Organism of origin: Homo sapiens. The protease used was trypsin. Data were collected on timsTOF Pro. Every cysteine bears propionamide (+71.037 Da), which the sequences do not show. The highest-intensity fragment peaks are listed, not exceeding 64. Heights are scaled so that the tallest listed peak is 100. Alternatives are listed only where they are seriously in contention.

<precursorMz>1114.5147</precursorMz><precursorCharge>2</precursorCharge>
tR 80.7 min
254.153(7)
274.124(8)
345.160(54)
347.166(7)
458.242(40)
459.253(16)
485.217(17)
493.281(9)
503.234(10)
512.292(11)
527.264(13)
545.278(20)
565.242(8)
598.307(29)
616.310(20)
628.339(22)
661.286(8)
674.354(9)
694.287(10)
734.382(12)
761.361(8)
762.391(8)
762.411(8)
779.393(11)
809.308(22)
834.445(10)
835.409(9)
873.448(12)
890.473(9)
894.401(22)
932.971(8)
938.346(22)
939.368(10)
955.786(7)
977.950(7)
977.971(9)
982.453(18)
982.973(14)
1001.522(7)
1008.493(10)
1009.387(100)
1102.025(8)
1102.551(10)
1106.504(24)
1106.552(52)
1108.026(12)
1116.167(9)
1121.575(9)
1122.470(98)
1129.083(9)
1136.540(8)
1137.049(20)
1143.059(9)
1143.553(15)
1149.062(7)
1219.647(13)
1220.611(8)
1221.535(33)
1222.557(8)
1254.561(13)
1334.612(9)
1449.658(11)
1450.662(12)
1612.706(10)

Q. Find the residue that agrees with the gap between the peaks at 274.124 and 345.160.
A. Gap 71.036: alanine (A), residue mass 71.037.

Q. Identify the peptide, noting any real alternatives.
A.
#1 CVALSAYDLVLAEDEEM(ox)NR [confident]

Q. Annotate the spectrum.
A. b2 274.124 | b3 345.160 | b4 458.242 | b5-H2O 527.264 | b5 545.278 | y4 565.242 | b6-H2O 598.307 | b6 616.310 | y5 694.287 | b7-H2O 761.361 | y6 809.308 | b8 894.401 | y7 938.346 | y17²⁺ 977.950 | y8 1009.387 | b10 1106.552 | y9 1122.470 | b11 1219.647 | y10 1221.535 | y11 1334.612 | y12 1449.658 | y12 isotope 1450.662 | y13 1612.706

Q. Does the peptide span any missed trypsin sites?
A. Missed cleavages: none.

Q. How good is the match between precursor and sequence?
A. The m/z should be 1114.5141 in theory, so the error is +0.5 ppm.

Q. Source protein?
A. Guanine nucleotide-binding protein G(i) subunit alpha-2 (GNAI2, P04899), residues 225 to 243.

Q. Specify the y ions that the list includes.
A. y4, y5, y6, y7, y8, y9, y10, y11, y12, y13 and y17.